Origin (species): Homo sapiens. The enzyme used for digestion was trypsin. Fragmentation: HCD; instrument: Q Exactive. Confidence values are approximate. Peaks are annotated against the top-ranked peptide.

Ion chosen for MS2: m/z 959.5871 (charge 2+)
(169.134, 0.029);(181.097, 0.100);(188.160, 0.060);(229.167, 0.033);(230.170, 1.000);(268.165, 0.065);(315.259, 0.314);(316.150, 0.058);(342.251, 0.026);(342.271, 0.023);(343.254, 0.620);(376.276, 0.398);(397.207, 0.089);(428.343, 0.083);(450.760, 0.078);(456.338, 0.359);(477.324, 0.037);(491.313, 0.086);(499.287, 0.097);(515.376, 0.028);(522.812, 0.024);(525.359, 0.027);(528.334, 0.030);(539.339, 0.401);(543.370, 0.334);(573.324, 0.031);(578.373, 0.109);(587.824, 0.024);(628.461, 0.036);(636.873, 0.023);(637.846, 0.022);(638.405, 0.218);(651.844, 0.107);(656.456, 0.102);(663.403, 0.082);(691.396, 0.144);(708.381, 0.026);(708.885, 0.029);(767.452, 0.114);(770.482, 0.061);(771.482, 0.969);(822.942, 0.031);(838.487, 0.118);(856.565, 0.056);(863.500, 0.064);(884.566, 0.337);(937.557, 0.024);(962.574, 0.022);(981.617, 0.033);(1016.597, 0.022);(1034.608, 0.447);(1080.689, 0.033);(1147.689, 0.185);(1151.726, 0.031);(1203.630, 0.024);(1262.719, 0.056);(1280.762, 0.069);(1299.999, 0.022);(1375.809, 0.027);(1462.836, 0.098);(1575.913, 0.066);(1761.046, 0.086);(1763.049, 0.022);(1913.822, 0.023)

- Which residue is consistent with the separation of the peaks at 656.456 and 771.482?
  It works out to 115.026, which fits aspartate (D) (residue mass 115.027).

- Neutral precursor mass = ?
  Neutral mass: 1917.160 Da; formula: (m/z − 1.00728) × 2.

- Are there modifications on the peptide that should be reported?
  Yes, this peptide has a TMT 6/10/11-plex tag on the N-terminus and a TMT 6/10/11-plex tag on K13.

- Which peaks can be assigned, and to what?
  - intact tag, 230.170
- int(PVA), 268.165
- a_1, 315.259
- int(SLD), 316.150
- b_1, 343.254
- y_1, 376.276
- int(PVAE), 397.207
- a_2, 428.343
- b_2, 456.338
- a_3, 515.376
- b_3-H2O, 525.359
- y_2, 539.339
- b_3, 543.370
- a_4, 628.461
- y_3, 638.405
- b_4, 656.456
- y_4, 767.452
- b_5, 771.482
- y_5, 838.487
- a_6, 856.565
- b_6, 884.566
- y_6, 937.557
- b_7, 981.617
- y_7-H2O, 1016.597
- y_7, 1034.608
- b_8, 1080.689
- y_8, 1147.689
- b_9, 1151.726
- y_9, 1262.719
- b_10, 1280.762
- y_10, 1375.809
- y_11, 1462.836
- y_12, 1575.913

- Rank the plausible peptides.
  [TMT6plex]-IISLDLPVAEVYK[TMT6plex]
Posterior probability: 0.99
Other candidates: none found

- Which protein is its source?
  E3 ubiquitin-protein ligase UBR4 (UBR4, Q5T4S7), residues 4414 to 4426.

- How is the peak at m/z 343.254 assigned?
  For m/z 343.254, the assignment is b_1: the first residue (I), charge 1+.

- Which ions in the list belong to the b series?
  b1, b2, b3, b4, b5, b6, b7, b8, b9 and b10.

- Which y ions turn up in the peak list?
  y1, y2, y3, y4, y5, y6, y7, y8, y9, y10, y11 and y12.